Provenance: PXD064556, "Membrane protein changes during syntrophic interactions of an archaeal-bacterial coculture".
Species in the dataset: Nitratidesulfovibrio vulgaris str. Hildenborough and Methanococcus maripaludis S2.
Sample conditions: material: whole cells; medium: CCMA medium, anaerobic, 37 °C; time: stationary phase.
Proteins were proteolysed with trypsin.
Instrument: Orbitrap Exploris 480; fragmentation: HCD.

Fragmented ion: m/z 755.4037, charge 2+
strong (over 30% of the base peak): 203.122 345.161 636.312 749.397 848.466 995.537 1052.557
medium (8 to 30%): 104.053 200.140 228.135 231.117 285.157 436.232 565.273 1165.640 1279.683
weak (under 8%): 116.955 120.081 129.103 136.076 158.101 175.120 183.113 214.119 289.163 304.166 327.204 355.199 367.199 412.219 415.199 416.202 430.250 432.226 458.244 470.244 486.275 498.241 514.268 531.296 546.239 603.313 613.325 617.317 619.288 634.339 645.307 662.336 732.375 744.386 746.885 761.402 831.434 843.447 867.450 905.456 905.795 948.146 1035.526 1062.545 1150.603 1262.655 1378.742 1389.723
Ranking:
1) MVNLGFVIAEFNR, 0.99
Modifications: none | Molecular formula: C69H108N18O18S | Precursor error: +7.9 ppm | Bond coverage: 12 of 12 | Source protein: 6,7-dimethyl-8-ribityllumazine synthase (ribH, P61730) | Protein positions: 1-13 | Species: Methanococcus maripaludis | Neutral mass: 1508.793 Da | Order not shown by the fragments: none
Peak labels: 175.120 (y1); 289.163 (y2); 436.232 (y3); 565.273 (y4); 636.312 (y5); 749.397 (y6); 848.466 (y7); 995.537 (y8); 1052.557 (y9); 1165.640 (y10); 1279.683 (y11); 1378.742 (y12); 231.117 (b2); 345.161 (b3); 458.244 (b4); 662.336 (b6); 761.402 (b7); 619.288 (y5-NH3); 732.375 (y6-NH3); 831.434 (y7-NH3); 1035.526 (y9-NH3); 1262.655 (y11-NH3); 498.241 (b5-NH3); 645.307 (b6-NH3); 203.122 (a2); 430.250 (a4); 634.339 (a6); 746.885 (prec-NH3²⁺); 200.140 (NL-CO internal); 214.119 (VN internal); 228.135 (NL internal); 285.157 (NLG internal); 304.166 (GFV internal); 327.204 (VNL internal); 432.226 (NLGF internal); 104.053 (Imm-M); 120.081 (Imm-F)